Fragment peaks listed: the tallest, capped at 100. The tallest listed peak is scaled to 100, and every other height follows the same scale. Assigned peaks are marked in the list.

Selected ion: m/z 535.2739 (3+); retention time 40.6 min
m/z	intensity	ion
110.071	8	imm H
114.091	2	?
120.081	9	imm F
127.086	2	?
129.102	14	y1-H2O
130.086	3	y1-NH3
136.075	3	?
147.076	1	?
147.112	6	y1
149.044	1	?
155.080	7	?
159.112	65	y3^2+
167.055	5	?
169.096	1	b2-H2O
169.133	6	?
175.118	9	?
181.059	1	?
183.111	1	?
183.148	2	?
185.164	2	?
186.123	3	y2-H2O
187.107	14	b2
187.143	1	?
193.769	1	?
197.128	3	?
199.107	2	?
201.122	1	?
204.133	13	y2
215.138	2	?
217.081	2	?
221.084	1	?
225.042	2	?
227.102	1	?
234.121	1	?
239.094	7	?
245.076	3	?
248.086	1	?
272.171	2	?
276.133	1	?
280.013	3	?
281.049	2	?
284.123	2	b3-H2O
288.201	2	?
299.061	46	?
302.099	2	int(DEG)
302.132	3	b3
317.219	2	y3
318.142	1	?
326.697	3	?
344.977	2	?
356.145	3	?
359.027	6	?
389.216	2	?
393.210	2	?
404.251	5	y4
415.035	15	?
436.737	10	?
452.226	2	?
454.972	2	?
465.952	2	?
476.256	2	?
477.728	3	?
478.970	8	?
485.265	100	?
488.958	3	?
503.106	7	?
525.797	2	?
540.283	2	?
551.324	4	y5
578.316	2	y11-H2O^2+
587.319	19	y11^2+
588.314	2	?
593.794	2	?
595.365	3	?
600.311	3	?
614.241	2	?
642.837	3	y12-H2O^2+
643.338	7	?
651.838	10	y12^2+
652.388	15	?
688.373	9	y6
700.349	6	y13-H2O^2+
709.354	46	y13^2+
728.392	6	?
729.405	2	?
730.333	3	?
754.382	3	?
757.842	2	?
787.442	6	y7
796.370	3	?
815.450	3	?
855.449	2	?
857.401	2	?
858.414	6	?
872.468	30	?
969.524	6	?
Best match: SVDEGSNKVHFSIGK (secure, 99%)
Molecular formula: C69H110N20O24; Monoisotopic mass: 1602.8002 Da; Precursor mass error: -0.2 ppm; From protein: E3 ubiquitin-protein ligase MYCBP2 (MYCBP2, O75592); Observed mass: 1602.800 Da

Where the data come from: Organism(s): Homo sapiens. Proteins were subjected to digestion with trypsin. Ion dissociation was performed by HCD.